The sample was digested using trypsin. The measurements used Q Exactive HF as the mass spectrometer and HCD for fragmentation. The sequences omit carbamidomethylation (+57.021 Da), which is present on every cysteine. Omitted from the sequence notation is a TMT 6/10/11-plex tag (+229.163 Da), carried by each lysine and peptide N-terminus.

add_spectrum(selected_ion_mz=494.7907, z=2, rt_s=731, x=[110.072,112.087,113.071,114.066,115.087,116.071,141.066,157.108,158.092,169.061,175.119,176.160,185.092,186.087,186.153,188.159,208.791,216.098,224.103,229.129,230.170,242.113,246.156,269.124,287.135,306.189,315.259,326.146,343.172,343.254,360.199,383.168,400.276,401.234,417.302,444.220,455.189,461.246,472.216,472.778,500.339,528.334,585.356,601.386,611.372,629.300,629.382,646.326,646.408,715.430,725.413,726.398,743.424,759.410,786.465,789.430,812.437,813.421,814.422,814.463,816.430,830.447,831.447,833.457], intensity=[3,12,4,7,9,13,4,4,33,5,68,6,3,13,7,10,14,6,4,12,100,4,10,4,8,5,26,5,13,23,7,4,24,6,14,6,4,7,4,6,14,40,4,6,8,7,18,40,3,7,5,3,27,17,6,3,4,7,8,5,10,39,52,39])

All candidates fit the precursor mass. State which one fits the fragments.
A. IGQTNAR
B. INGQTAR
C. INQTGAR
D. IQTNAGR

IGQTNAR, listed as A. Count the b and y ions that match: 11 for A, 6 for B, 7 for C and 4 for D.

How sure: 0.99
Identified fragments:
112.087: imm. R-NH3
157.108: y1-H2O
158.092: y1-NH3
175.119: y1
186.087: internal GQ
216.098: internal TN
229.129: y2-NH3
230.170: whole tag
246.156: y2
269.124: internal GQT-H2O
287.135: internal GQT
315.259: a1
343.172: y3-NH3
343.254: b1
360.199: y3
400.276: b2
444.220: y4-NH3
461.246: y4
500.339: a3
528.334: b3
601.386: a4
611.372: b4-H2O
629.300: y6-NH3
629.382: b4
646.326: y6
715.430: a5
725.413: b5-H2O
726.398: b5-NH3
743.424: b5
786.465: a6
814.463: b6